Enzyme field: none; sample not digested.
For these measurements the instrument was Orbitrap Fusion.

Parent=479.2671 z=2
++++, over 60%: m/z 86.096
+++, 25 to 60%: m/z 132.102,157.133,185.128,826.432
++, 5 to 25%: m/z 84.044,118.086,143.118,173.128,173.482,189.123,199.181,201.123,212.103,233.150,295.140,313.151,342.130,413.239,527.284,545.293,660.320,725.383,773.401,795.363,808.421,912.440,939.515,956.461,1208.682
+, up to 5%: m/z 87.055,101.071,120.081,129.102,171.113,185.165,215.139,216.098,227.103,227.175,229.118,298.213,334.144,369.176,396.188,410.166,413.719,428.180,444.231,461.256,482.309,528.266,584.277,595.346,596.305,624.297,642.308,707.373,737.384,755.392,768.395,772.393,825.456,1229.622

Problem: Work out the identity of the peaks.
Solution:
132.102,y1
233.150,y2
545.293,y5
660.320,y6
773.401,y7
185.128,b2
298.213,b3
413.239,b4
725.383,b7
826.432,b8
215.139,y2-H2O
527.284,y5-H2O
528.266,y5-NH3
642.308,y6-H2O
755.392,y7-H2O
707.373,b7-H2O
808.421,b8-H2O
157.133,a2
199.181,int LL-CO
201.123,int LD-CO
212.103,int PN
216.098,int NT
227.175,int LL
229.118,int LD
295.140,int PNT-H2O
313.151,int PNT
428.180,int DPNT
86.096,imm(L/I)
87.055,imm(N)

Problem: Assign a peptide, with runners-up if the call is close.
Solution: ALLDPNTTL
Confidence in the match: very high, 98%

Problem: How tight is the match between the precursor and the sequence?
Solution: Theoretical m/z = 479.2662, thus error = +1.9 ppm.

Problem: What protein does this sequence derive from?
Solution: Forkhead box protein J3 (FOXJ3, Q9UPW0), residues 58 to 66.